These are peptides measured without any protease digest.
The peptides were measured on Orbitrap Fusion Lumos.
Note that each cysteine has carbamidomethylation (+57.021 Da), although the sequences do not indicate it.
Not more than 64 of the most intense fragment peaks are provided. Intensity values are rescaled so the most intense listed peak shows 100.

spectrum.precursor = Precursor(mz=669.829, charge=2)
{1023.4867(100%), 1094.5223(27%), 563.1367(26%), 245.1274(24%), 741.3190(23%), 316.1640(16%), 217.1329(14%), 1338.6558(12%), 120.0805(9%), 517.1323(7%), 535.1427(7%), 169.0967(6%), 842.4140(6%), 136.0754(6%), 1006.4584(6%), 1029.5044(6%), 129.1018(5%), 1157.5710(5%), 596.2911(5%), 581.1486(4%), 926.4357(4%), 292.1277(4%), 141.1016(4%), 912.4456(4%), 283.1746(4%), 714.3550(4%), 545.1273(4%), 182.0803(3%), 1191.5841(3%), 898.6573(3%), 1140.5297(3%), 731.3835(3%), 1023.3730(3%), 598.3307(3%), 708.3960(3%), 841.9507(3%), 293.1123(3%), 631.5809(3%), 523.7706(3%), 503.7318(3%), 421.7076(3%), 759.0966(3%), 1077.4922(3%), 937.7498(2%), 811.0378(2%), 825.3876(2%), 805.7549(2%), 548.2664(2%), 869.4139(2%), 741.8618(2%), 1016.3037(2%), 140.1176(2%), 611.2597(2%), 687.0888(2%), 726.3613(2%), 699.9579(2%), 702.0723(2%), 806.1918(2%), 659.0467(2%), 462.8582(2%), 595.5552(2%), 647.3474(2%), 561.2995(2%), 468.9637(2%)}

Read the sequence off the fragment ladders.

From precursor m/z 669.829 and charge 2+, the neutral mass comes to 1337.643 Da.

y ions: C-terminus first, starting mass water plus a proton (19.018):
y1 182.0803: +163.0625 = Y
y ion 741.3190: +559.2387 = residues left unassigned
y ion 869.4139: +128.0949 = K
y ion 926.4357: +57.0218 = G
y ion 1023.4867: +97.0510 = P
y ion 1094.5223: +71.0356 = A
y ion 1191.5841: +97.0618 = P
Last y ion to MH+: 147.07 = F

b series, read from the N-terminus, starting from a proton (1.007):
b2 245.1274: +244.1201 = a mass that would fit F + P, or L/I + M
b3 316.1640: +71.0366 = A
b ion 598.3307: +282.1667 = residues left unassigned
b ion 1029.5044: +431.1737 = residues left unassigned
b ion 1157.5710: +128.0666 = Q
Delta (MH+ - H2O - last b): 163.07 = Y

So far the sequence reads FPAPGK[gap 431.1737]QY, with masses in place of the unread parts.

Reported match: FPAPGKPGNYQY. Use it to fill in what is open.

The gap of 431.1737 is PGNY, calculated 431.180.
Total: 1337.640 Da calculated, 1337.643 Da from the precursor.

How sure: 99%
Interpreted peaks:
1023.4867	y9
1094.5223	y10
245.1274	b2
741.3190	y6
316.1640	b3
217.1329	a2
120.0805	imm F
169.0967	internal-PA
136.0754	imm Y
1006.4584	y9-NH3
1029.5044	b10
1157.5710	b11
596.2911	y11(2+)
926.4357	y8
292.1277	y2-H2O
141.1016	internal-PA-CO
283.1746	internal-PGK
182.0803	y1
1191.5841	y11
598.3307	b6
293.1123	y2-NH3
503.7318	y9-NH3(2+)
1077.4922	y10-NH3
869.4139	y7